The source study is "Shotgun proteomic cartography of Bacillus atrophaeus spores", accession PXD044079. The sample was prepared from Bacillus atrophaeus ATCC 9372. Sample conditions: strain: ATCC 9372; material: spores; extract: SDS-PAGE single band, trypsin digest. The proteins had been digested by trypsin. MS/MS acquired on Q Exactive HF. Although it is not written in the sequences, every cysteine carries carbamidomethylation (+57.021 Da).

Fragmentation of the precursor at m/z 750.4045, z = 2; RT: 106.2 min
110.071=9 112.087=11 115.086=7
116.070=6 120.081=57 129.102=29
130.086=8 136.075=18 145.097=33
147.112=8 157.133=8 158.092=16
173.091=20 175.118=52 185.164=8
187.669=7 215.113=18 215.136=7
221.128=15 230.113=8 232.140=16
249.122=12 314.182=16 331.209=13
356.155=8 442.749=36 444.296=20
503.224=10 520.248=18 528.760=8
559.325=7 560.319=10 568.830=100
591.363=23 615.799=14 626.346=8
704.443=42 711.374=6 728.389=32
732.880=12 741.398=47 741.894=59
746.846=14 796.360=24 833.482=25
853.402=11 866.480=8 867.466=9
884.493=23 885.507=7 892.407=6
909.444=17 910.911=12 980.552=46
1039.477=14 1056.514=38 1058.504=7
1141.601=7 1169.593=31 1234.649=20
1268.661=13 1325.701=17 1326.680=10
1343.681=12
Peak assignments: 112.087 imm. R-17; 120.081 imm. F; 158.092 y(1)-17; 175.118 y(1); 215.113 y(2)-17; 221.128 a(2); 232.140 y(2); 249.122 b(2); 314.182 y(3)-17; 331.209 y(3); 444.296 y(4); 503.224 b(4)-17; 520.248 b(4); 528.760 b(8)^2+; 560.319 y(9)-17^2+; 568.830 y(9)^2+; 591.363 y(5); 626.346 y(10)^2+; 704.443 y(6); 741.398 p-18^2+; 741.894 p-17^2+; 796.360 b(6); 833.482 y(7); 892.407 b(7)-17; 909.444 b(7); 980.552 y(8); 1039.477 b(8)-17; 1056.514 b(8); 1141.601 a(9); 1169.593 b(9); 1234.649 y(10)-17; 1268.661 b(10); 1325.701 b(11)
Proposed peptide: FTDRFELFIVGR, high
Elemental formula: C71H106N18O18; Calculated monoisotopic mass: 1498.7932 Da; Precursor error: +0.8 ppm; Intensity explained: 67%; Protein match: Lysine--tRNA ligase (lysS, A0ABN3ZEX4); Protein positions: 405-416; Taxon: Bacillus atrophaeus; Precursor neutral mass: 1498.794 Da